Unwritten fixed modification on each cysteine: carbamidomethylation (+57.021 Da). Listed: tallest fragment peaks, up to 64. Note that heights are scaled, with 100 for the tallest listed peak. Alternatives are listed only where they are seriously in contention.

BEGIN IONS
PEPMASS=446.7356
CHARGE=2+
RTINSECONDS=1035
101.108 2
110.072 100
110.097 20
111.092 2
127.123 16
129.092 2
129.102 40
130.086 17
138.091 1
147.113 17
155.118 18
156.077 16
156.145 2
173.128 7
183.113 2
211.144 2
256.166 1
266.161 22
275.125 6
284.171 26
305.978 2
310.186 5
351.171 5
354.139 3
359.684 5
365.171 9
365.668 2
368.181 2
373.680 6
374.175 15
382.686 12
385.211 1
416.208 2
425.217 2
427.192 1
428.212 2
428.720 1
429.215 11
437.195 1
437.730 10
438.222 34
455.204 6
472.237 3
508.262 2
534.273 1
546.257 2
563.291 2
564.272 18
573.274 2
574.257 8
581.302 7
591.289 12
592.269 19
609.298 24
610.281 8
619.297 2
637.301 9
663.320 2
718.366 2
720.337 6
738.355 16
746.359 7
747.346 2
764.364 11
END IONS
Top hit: (+26.02)-KTESHHK (0.90)
Precursor error: +0.4 ppm
Matched intensity: 71%
Bonds covered: 6 of 6
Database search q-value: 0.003
Neutral mass: 891.457 Da
Assignments: 147.113 [y1 +K]; 284.171 [y2 +H]; 508.262 [y4 +SH]; 637.301 [y5 +E]; 738.355 [y6 +T]; 155.118 [b1 +(+26.02)-K]; 256.166 [b2 +T]; 385.211 [b3 +E]; 472.237 [b4 +S]; 609.298 [b5 +H]; 746.359 [b6 +H]; 373.680 [b6^2+]; 129.102 [y1-H2O]; 130.086 [y1-NH3]; 266.161 [y2-H2O]; 619.297 [y5-H2O]; 720.337 [y6-H2O]; 368.181 [b3-NH3]; 591.289 [b5-H2O]; 592.269 [b5-NH3]; 365.171 [b6-NH3^2+]; 127.123 [a1]; 581.302 [a5]; 718.366 [a6]; 437.730 [prec-H2O^2+]; 438.222 [prec-NH3^2+]; 275.125 [HH internal]; 354.139 [ESH internal]; 101.108 [imm. K]; 110.072 [imm. H]

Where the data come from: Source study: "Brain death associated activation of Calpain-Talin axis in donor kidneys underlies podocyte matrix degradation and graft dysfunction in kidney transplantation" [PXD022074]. The specimen is from Homo sapiens. Recorded for this sample: run type: fraction series; material: kidney cortex biopsy, pooled; fraction: gel slice 22. Digestion was done with trypsin. Measured on Q Exactive HF.